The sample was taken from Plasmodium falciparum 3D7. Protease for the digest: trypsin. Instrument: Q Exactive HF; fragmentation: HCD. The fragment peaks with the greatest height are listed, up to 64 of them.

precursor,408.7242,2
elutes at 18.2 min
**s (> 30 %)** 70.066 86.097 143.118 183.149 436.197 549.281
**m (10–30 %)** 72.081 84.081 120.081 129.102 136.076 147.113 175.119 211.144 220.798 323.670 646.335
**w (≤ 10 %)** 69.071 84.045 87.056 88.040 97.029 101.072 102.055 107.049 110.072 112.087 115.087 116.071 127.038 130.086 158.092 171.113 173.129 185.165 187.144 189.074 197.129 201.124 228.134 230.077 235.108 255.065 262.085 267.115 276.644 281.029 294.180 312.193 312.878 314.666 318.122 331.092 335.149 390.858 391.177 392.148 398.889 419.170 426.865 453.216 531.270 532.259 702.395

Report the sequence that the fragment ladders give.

Converting the precursor at m/z 408.7242 (2+) to neutral mass gives 815.434 Da.

y series, C-terminal residue first, counted from water plus a proton (19.018):
y1 175.119: +156.101 = R
y2 335.149: +160.030 = C(+57.02)
y3 436.197: +101.048 = T
y4 549.281: +113.084 = L/I
y5 646.335: +97.054 = P
Final y -> MH+: 170.11 = tentatively A + V, or G + L/I, order unknown

The steps fix <170.11>PLTC[Carbamidomethyl]R, where a mass stands for residues that they leave open. Each L may be isoleucine.

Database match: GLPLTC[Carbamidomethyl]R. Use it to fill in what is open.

GL accounts for the 170.11 gap (calc. 170.106).
Whole peptide: calculated 815.432 Da, measured 815.434.

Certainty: very strong, 99%
Fragment ions: imm. P at 70.066 | imm. L/I at 86.097 | imm. R-NH3 at 112.087 | a2 at 143.118 | y1-NH3 at 158.092 | b2 at 171.113 | y1 at 175.119 | int LP-CO at 183.149 | int LP at 211.144 | int TC[Carbamidomethyl] at 262.085 | int PLT-H2O at 294.180 | int PLT at 312.193 | y5-H2O++ at 314.666 | y2-NH3 at 318.122 | y5++ at 323.670 | y2 at 335.149 | y3-NH3 at 419.170 | y3 at 436.197 | y4-H2O at 531.270 | y4-NH3 at 532.259 | y4 at 549.281 | y5 at 646.335